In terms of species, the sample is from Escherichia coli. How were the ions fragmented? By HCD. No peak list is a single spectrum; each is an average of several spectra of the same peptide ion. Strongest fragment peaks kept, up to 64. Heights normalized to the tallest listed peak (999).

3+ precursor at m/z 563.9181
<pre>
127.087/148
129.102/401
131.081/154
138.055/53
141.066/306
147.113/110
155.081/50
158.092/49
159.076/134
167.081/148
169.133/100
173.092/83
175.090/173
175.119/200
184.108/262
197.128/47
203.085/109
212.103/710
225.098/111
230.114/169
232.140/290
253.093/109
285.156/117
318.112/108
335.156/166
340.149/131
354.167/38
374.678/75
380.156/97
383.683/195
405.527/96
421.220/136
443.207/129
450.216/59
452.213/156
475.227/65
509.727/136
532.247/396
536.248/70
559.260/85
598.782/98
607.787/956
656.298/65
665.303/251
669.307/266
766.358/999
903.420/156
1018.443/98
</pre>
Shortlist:
1. GTAMN[+0.9840]PVDHPHGGGEGR (prob. 99%)
PTMs: deamidation on N5
Elemental formula: C68H104N24O25S
Matched intensity: 76%
Source protein: Large ribosomal subunit protein uL2 (rplB, P60422)
Protein positions: 222-238
Residues whose order the peaks leave open: G1-T2, M4-N5, G13-E15
Fragment annotation:
  175.119 y(1)
  232.140 y(2)
  475.227 y(5)
  532.247 y(6)
  669.307 y(7)
  335.156 y(7)^2
  766.358 y(8)
  383.683 y(8)^2
  903.420 y(9)
  452.213 y(9)^2
  1018.443 y(10)
  509.727 y(10)^2
  559.260 y(11)^2
  607.787 y(12)^2
  159.076 b(2)
  230.114 b(3)
  158.092 y(1)-17
  374.678 y(8)-18^2
  443.207 y(9)-18^2
  598.782 y(12)-18^2
  141.066 b(2)-18
  212.103 b(3)-18
  131.081 a(2)
  155.081 internal TA-18
  169.133 internal PV-28
  173.092 internal TA
  175.090 internal AM-28
  197.128 internal PV
  203.085 internal AM
  225.098 internal DH-28
  253.093 internal DH
  318.112 internal AMN[+0.9840]